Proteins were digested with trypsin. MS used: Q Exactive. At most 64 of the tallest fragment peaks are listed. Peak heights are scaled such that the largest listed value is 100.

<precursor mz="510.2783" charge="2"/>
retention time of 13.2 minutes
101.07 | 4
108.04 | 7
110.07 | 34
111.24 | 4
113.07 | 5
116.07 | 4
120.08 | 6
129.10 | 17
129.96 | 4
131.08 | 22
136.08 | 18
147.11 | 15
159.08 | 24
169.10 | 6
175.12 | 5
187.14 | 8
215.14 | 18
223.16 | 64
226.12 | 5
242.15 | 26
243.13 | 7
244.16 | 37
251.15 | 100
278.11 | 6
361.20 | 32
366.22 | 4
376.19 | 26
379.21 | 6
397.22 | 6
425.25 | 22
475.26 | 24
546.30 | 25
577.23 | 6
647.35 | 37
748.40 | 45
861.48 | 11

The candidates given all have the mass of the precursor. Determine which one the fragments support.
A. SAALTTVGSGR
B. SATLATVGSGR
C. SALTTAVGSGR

C, which is SALTTAVGSGR.

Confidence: 99%
Fragment assignments:
131.08 a2
159.08 b2
175.12 y1
244.16 a3
376.19 y4
475.26 y5
546.30 y6
647.35 y7
748.40 y8
861.48 y9